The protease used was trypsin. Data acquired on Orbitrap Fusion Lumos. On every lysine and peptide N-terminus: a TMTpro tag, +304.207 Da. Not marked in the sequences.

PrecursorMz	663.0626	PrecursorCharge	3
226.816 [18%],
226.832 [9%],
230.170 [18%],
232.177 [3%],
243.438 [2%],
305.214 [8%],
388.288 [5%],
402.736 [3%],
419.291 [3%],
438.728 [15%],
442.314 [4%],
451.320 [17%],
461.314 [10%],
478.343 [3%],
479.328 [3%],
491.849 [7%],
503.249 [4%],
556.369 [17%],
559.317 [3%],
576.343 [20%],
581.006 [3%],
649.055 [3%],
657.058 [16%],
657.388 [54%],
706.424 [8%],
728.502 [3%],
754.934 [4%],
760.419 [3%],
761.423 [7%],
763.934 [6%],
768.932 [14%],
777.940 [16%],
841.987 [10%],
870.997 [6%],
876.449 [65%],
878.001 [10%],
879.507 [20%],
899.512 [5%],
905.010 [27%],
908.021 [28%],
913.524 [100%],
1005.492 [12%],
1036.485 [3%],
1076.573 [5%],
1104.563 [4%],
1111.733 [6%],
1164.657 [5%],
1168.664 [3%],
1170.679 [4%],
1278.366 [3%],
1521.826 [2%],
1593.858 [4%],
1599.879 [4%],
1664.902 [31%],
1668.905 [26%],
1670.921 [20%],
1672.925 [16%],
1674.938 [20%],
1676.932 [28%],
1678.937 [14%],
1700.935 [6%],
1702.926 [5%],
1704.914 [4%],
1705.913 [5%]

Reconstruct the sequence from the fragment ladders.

At charge 3+, a precursor m/z of 663.0626 gives a neutral mass of 1986.166 Da.

The b ladder begins at 1.007 (a proton) and is read from the N-terminus:
b1 461.314: +460.307 = R with the terminal +304.21
b2 576.343: +115.029 = D
b4 761.423: +185.080 = tentatively A + N, or G + Q, order unknown
b5 876.449: +115.026 = D
b6 1005.492: +129.043 = E
b7 1104.563: +99.071 = V
From the last b ion to the whole peptide (MH+ - H2O): 864.60 = perhaps K(+304.21) + K(+304.21)

What the steps support is RD(185.080 Da)DEV(864.60 Da); they leave the rest open.

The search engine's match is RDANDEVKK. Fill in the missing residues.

Gap 185.080 -> AN (185.080)
Gap 864.60 -> K[TMTpro]K[TMTpro] (864.604)
The whole peptide comes to 1986.168 Da, against 1986.166 measured.

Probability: 99%
Peak annotations: 451.32 (y1+); 442.31 (y2++); 491.85 (y3++); 1111.73 (y4+); 556.37 (y4++); 706.42 (y7++); 763.93 (y8++); 461.31 (b1+); 576.34 (b2+); 761.42 (b4+); 876.45 (b5+); 438.73 (b5++); 1005.49 (b6+); 503.25 (b6++); 1104.56 (b7+); 768.93 (b8++); 754.93 (y8-H2O++); 559.32 (b2-NH3+); 760.42 (b8-NH3++); 657.06 (prec-H2O+++); 657.39 (prec-NH3+++); 305.21 (whole tag)